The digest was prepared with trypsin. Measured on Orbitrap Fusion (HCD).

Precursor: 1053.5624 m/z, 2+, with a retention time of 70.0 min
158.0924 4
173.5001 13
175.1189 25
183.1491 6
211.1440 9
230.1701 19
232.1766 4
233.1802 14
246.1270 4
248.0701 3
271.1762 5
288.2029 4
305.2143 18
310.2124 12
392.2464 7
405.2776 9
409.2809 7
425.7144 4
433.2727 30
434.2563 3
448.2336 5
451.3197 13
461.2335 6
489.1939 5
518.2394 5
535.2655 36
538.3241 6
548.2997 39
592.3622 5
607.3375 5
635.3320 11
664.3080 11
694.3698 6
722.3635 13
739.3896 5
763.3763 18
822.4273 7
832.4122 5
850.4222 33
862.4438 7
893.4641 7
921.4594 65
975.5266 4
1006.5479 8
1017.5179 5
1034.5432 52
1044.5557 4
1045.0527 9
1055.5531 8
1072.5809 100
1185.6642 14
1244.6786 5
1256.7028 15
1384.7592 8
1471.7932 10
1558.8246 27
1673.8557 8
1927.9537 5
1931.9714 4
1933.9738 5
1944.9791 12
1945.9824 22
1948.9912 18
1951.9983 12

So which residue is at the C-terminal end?
Residue: arginine (R).

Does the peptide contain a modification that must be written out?
Yes, it is modified: a TMTpro tag on the N-terminus and carbamidomethylation on C14.

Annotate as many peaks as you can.
175.1189 = y1 +R | 288.2029 = y2 +I | 448.2336 = y3 +C(cam) | 535.2655 = y4 +S | 664.3080 = y5 +E | 763.3763 = y6 +V | 862.4438 = y7 +V | 975.5266 = y8 +L | 1072.5809 = y9 +P | 1185.6642 = y10 +I | 1256.7028 = y11 +A | 1384.7592 = y12 +Q | 1471.7932 = y13 +S | 1558.8246 = y14 +S | 1673.8557 = y15 +D | 433.2727 = b1 +(tmtpro)-Q | 548.2997 = b2 +D | 635.3320 = b3 +S | 722.3635 = b4 +S | 850.4222 = b5 +Q | 921.4594 = b6 +A | 1034.5432 = b7 +I | 1244.6786 = b9 +PL | 158.0924 = y1-NH3 | 271.1762 = y2-NH3 | 518.2394 = y4-NH3 | 1055.5531 = y9-NH3 | 832.4122 = b5-H2O | 1017.5179 = b7-NH3 | 405.2776 = a1 | 607.3375 = a3 | 694.3698 = a4 | 822.4273 = a5 | 893.4641 = a6 | 1006.5479 = a7 | 1044.5557 = p-H2O(2+) | 1045.0527 = p-NH3(2+) | 183.1491 = int(IP-CO) | 211.1440 = int(IP) | 248.0701 = int(SC(cam)) | 310.2124 = int(PLV) | 409.2809 = int(PLVV) | 538.3241 = int(PLVVE) | 305.2143 = intact tag

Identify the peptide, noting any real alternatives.
(tmtpro)-QDSSQAIPLVVESC(cam)IR
Confidence: 0.99

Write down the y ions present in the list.
y1, y2, y3, y4, y5, y6, y7, y8, y9, y10, y11, y12, y13, y14 and y15.